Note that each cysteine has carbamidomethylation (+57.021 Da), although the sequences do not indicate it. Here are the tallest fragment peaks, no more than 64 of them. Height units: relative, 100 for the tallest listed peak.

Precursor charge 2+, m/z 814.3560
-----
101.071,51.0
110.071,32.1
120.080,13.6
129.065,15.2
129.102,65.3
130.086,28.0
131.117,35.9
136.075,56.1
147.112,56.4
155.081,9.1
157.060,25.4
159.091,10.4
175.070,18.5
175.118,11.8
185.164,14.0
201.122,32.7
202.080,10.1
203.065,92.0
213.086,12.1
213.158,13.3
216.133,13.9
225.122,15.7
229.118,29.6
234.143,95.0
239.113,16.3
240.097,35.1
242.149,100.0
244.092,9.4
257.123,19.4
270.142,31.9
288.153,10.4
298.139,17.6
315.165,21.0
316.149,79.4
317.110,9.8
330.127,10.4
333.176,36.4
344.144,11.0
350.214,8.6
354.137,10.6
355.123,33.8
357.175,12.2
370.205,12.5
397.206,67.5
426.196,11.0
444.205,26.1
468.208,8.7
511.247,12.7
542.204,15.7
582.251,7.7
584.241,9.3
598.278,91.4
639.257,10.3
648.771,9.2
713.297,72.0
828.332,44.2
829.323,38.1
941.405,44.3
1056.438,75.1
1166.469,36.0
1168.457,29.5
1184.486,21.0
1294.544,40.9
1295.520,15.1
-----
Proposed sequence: SDLQQDLDDSNYSK
Assignment confidence: very strong
Modified residues: none; Calculated mass: 1626.7009 Da; Error: -2.1 ppm; Share of listed intensity explained: 72%; Cleavages seen: 12 of 13
What each peak is: y1 147.112; y2 234.143; y3 397.206; y4 511.247; y5 598.278; y6 713.297; y7 828.332; y8 941.405; y9 1056.438; y10 1184.486; b2 203.065; b3 316.149; b4 444.205; y1-H2O 129.102; y1-NH3 130.086; y2-H2O 216.133; y10-H2O 1166.469; y10-NH3²⁺ 584.241; y11-H2O 1294.544; y11-NH3 1295.520; b3-H2O 298.139; b4-H2O 426.196; a2 175.070; a3 288.153; internal-DL-CO 201.122; internal-SN 202.080; internal-DL 229.118; internal-LQ 242.149; internal-QD 244.092; internal-QQ 257.123; internal-DLD 344.144; internal-DLQ 357.175; internal-LQQ 370.205; immonium Q 101.071; immonium Y 136.075

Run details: The proteins had been digested by trypsin. The measurements were made on Q Exactive. These are deconvoluted peaks, so an ion of higher charge, the precursor included, can appear at its 1+ m/z.